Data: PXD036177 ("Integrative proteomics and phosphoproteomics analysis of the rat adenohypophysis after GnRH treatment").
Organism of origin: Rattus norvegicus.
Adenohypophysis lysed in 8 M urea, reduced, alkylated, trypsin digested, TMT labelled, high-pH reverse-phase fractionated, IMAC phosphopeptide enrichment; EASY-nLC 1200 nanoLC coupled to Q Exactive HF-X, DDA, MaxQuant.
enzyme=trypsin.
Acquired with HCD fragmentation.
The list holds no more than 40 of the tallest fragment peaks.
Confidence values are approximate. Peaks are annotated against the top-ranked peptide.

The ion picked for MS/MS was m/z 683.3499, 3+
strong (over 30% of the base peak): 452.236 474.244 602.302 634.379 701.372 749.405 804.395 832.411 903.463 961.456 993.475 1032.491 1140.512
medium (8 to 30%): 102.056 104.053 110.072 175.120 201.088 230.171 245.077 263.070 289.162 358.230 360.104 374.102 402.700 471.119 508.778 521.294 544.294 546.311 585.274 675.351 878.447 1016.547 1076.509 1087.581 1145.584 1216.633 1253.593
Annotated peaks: 175.120 y1 +R; 289.162 y2 +N; 474.244 y4 +GQ; 602.302 y5 +Q; 701.372 y6 +V; 832.411 y7 +M; 961.456 y8 +E; 1032.491 y9 +A; 1145.584 y10 +L; 546.311 b3 +(+229.16)-TSQ; 675.351 b4 +E; 804.395 b5 +E; 903.463 b6 +V; 1016.547 b7 +L; 1087.581 b8 +A; 1216.633 b9 +E; 585.274 y5-NH3; 201.088 internal AE; 102.056 imm(E); 104.053 imm(M); 230.171 intact tag
First choice: (+229.16)-TSQEEVLAEMVQGQNR - high
Calculated mass: 2047.0207 Da
Precursor error: +3.5 ppm
Matched intensity: 52%
Measured neutral mass: 2047.028 Da
Order not shown by the fragments: T1-Q3, G13-Q14